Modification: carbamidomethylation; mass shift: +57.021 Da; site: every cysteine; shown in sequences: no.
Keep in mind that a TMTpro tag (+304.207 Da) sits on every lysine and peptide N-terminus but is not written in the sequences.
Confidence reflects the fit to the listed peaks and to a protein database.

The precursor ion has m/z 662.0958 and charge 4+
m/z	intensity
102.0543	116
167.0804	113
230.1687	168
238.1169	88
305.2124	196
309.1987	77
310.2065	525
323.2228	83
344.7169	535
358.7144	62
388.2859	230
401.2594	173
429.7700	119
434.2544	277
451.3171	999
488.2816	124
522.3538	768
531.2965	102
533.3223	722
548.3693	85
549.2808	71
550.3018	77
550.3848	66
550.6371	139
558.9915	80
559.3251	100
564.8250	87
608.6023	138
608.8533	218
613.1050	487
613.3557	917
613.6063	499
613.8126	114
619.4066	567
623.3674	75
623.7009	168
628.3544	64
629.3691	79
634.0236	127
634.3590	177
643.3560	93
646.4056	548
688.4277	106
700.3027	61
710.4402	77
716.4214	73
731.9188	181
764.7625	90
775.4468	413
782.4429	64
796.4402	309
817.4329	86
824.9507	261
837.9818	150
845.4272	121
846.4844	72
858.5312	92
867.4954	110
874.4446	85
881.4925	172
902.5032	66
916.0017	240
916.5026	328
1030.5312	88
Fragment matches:
451.3171: y(1)
522.3538: y(2)
533.3223: b(2)
619.4066: y(3)
646.4056: b(3)
344.7169: y(4)-H3PO4 2+
310.2065: y(3) 2+
775.4468: b(4)
796.4402: b(9)-H3PO4 2+
434.2544: b(1)
824.9507: b(10)-H3PO4 2+
305.2124: intact tag
731.9188: b(8)-H3PO4 2+
401.2594: y(5)-H3PO4 2+
845.4272: b(9) 2+
429.7700: y(6)-H3PO4 2+
102.0543: immonium E
688.4277: y(4)-H3PO4
858.5312: y(6)-H3PO4
1030.5312: b(7)-H3PO4
710.4402: y(8)-H3PO4 2+
846.4844: b(5)
Proposed sequence: EVIEAS[Phospho]DKEGLS[Phospho]PAK
Match probability: 0.95
Not ruled out: -
Modifications: phosphorylation on S6 and phosphorylation on S12; Elemental formula: C91[13C]21H190N20[15N]6O41P2; Calculated mass: 2644.3584 Da; Error: -1.6 ppm; Share of listed intensity explained: 53%; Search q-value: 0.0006

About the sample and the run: TMT-labelled peptides enriched for phosphopeptides (pS/pT/pY), fractionated, analysed by LC-MS with a 180 min gradient. Recorded for this sample: fraction: 6. Proteins were cut into peptides with trypsin. Ions fragmented via HCD.